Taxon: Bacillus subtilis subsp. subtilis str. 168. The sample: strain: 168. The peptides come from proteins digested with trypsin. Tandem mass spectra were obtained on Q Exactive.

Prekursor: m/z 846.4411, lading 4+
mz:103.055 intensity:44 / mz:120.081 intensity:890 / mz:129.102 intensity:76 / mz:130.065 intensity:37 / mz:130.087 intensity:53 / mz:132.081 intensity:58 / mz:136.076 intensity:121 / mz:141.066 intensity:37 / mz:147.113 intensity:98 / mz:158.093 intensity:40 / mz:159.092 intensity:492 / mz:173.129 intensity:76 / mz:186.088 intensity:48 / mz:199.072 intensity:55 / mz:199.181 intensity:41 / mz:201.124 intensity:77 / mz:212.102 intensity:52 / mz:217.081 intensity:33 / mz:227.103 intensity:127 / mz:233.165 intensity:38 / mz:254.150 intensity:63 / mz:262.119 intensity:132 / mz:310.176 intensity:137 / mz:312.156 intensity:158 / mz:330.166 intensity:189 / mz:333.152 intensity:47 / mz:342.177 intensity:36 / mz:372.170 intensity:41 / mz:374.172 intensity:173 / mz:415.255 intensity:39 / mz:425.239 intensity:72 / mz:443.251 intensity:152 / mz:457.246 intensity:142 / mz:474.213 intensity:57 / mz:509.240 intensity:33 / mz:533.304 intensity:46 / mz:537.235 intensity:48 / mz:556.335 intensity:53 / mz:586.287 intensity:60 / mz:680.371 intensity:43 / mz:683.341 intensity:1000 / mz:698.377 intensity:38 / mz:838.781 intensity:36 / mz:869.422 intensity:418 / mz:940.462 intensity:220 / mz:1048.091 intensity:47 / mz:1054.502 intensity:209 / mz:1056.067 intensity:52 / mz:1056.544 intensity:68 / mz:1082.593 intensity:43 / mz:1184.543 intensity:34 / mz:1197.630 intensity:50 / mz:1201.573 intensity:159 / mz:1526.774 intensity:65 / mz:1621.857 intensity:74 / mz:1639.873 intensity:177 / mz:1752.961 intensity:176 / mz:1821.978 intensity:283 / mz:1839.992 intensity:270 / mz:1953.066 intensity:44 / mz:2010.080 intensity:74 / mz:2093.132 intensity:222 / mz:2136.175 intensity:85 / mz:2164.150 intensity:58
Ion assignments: 683.341 -> y5; 120.081 -> immonium F; 159.092 -> immonium W; 869.422 -> y6; 1821.978 -> b16-H2O; 1839.992 -> b16; 2093.132 -> b19-H2O; 940.462 -> y7; 1054.502 -> y8; 330.166 -> b3; 1639.873 -> b14; 1752.961 -> b15; 374.172 -> int(PEF); 1201.573 -> y9; 312.156 -> b3-H2O; 443.251 -> b4; 457.246 -> y3; 310.176 -> y2; 262.119 -> int(FN); 227.103 -> int(PE); 136.076 -> immonium Y; 147.113 -> y1; 201.124 -> int(SL); 173.129 -> int(SL-CO); 129.102 -> y1-H2O; 2010.080 -> b18; 1621.857 -> b14-H2O; 425.239 -> b4-H2O; 586.287 -> y4; 2164.150 -> b20-H2O; 199.072 -> b2-H2O; 556.335 -> b5; 130.087 -> y1-NH3; 1056.067 -> b19²⁺; 537.235 -> int(PEFY); 186.088 -> int(NA); 1953.066 -> b17; 1082.593 -> b20-H2O²⁺; 372.170 -> int(NAW); 158.093 -> int(NA-CO); 415.255 -> a4; 698.377 -> b12²⁺; 342.177 -> y5²⁺; 838.781 -> b23³⁺; 1184.543 -> y9-NH3; 217.081 -> b2
Match: ESLLIDKDDRPLMLISLGTAFNAWPEFYK
Match probability: 0.99
PTMs: none
Formula: C157H240N36O45S
Calculated monoisotopic mass: 3381.7319 Da
Precursor error: +1.0 ppm
Share of listed intensity explained: 89%
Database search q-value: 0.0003
Protein's organism: Bacillus subtilis
Stretches of unproven order: E1-S2, D6-L12, M13-L14